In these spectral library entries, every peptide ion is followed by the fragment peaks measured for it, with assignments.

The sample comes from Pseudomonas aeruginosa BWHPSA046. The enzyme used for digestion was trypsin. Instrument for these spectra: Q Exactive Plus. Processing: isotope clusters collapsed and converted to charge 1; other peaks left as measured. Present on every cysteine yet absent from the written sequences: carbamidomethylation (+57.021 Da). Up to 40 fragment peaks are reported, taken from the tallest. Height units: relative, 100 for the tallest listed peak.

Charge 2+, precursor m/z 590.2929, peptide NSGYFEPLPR
(84.045, 8) <imm. E-H2O>
(84.082, 8)
(86.097, 100) <imm. L/I>
(87.056, 7) <a1>
(88.040, 6)
(101.072, 8)
(102.055, 6) <imm. E>
(110.071, 13)
(120.081, 23) <imm. F>
(127.087, 12)
(129.067, 6)
(129.103, 10)
(136.075, 25) <imm. Y>
(143.118, 26)
(159.092, 7)
(159.113, 6)
(171.114, 8)
(174.088, 7) <a2>
(175.119, 29) <y1>
(183.113, 6)
(187.144, 11)
(200.140, 9)
(202.082, 20) <b2>
(215.139, 6)
(228.134, 17)
(259.105, 8) <b3>
(272.170, 25) <y2>
(482.309, 38) <y4>
(512.325, 16)
(611.349, 7) <y5>
(691.324, 9)
(723.384, 18)
(747.386, 6)
(758.417, 34) <y6>
(838.407, 20)
(839.394, 23)
(921.470, 5) <y7>
(951.494, 24)
(978.510, 16) <y8>
(1065.537, 13) <y9>
Posterior probability: 0.99

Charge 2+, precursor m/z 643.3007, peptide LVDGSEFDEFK
(110.072, 5)
(120.081, 8) <imm. F>
(127.087, 8)
(129.102, 10) <y1-H2O>
(136.076, 10)
(147.113, 7) <y1>
(157.133, 6)
(159.092, 5)
(173.128, 15)
(175.119, 8)
(183.112, 4)
(185.129, 8)
(185.165, 96) <a2>
(201.123, 22)
(213.160, 23) <b2>
(272.159, 8)
(294.181, 9) <y2>
(296.196, 15)
(314.207, 4)
(328.185, 5) <b3>
(343.197, 5)
(405.215, 6) <y3-H2O>
(423.224, 7) <y3>
(455.213, 6)
(518.281, 5)
(538.248, 8) <y4>
(685.318, 11) <y5>
(714.404, 46)
(814.362, 6) <y6>
(825.401, 4)
(829.428, 14)
(900.466, 17)
(901.440, 8)
(958.414, 27) <y8>
(971.502, 27)
(1055.433, 6) <y9-H2O>
(1073.441, 100) <y9>
(1084.586, 9)
(1171.617, 8)
(1172.495, 12)
Posterior probability: 0.99

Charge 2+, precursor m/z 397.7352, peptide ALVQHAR
(57.071, 7)
(60.046, 6)
(70.066, 7)
(70.470, 5)
(70.473, 6)
(71.086, 6)
(72.081, 38) <imm. V>
(84.082, 13)
(85.102, 5)
(86.097, 37) <imm. L/I>
(97.834, 4)
(110.072, 10) <imm. H>
(111.117, 8)
(117.971, 12)
(129.102, 7)
(131.081, 22)
(157.134, 61) <a2>
(159.077, 11)
(175.119, 15) <y1>
(185.128, 40) <b2>
(185.165, 3)
(192.112, 9)
(209.105, 3) <int HA>
(246.157, 6) <y2>
(247.135, 3)
(251.152, 5)
(258.128, 4)
(284.956, 6)
(312.176, 3)
(336.285, 3)
(366.188, 3) <y3-NH3>
(383.216, 29) <y3>
(383.710, 5)
(463.233, 10)
(501.278, 4)
(511.274, 58) <y4>
(593.318, 6) <y5-NH3>
(610.341, 100) <y5>
(723.429, 16) <y6>
(738.388, 12)
Posterior probability: 0.99